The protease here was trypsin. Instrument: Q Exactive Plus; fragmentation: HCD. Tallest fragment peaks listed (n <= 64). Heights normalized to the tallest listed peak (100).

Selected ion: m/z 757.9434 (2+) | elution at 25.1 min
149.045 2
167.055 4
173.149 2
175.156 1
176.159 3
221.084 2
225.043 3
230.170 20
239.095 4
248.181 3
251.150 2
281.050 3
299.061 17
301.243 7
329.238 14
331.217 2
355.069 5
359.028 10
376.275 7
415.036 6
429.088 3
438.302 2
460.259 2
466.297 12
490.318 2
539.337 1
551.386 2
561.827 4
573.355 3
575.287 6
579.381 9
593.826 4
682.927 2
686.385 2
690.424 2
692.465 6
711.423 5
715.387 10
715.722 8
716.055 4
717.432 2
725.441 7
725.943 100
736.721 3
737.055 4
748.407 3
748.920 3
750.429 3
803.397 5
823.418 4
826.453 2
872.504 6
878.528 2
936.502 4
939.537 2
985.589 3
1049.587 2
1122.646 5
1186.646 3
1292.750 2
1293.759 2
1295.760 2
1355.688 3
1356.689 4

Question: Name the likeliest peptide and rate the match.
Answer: [+229.1629]-VHILGEM[+15.9949]NK[+229.1629]
Probability: 99%
Alternative assignments: none in contention

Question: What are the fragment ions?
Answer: 725.943 -> prec-CH4SO²⁺ | 230.170 -> cleaved tag | 329.238 -> b1 | 466.297 -> b2 | 579.381 -> b3 | 301.243 -> a1 | 376.275 -> y1 | 872.504 -> y6-CH4SO | 692.465 -> b4 | 1122.646 -> y8-CH4SO | 936.502 -> y6 | 823.418 -> y5 | 593.826 -> y8²⁺ | 561.827 -> y8-CH4SO²⁺ | 985.589 -> y7-CH4SO | 573.355 -> y3-CH4SO | 1186.646 -> y8 | 438.302 -> a2 | 1049.587 -> y7 | 551.386 -> a3 | 490.318 -> y2 | 878.528 -> b6
Likely also present: [+229.1629]-TEDIDATYK[+229.1629] (2+), giving 460.259 -> b2 | 539.337 -> y2 | 575.287 -> b3 | 711.423 -> y4 | 803.397 -> b5 | 826.453 -> y5 | 939.537 -> y6